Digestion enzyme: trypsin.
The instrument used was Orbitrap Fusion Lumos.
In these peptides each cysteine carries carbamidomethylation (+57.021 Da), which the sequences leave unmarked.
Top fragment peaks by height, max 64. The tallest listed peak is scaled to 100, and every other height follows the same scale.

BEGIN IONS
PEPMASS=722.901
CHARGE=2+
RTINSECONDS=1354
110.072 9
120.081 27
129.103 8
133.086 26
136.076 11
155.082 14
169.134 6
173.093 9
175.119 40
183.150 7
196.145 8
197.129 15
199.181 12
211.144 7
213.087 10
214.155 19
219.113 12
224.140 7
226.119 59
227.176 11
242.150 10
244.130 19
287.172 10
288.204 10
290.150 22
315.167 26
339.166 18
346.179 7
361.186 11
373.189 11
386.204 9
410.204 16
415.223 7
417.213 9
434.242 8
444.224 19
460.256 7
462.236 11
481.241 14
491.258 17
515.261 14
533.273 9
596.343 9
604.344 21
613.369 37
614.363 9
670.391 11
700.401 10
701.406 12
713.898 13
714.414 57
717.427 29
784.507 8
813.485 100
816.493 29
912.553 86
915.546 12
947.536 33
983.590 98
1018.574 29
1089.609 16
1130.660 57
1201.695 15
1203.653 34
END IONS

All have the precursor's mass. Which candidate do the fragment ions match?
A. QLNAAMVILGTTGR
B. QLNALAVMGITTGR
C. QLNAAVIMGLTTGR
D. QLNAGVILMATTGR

QLNAAMVILGTTGR, candidate A.

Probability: 0.99
Peak assignments: 175.119 y1, 491.258 y5, 604.344 y6, 717.427 y7, 816.493 y8, 947.536 y9, 1018.574 y10, 1089.609 y11, 1203.653 y12, 242.150 b2, 417.213 y4-NH3, 700.401 y7-NH3, 224.140 b2-H2O, 339.166 b3-NH3, 410.204 b4-NH3, 481.241 b5-NH3, 214.155 a2, 713.898 precursor-H2O 2+, 373.189 internal-AAMV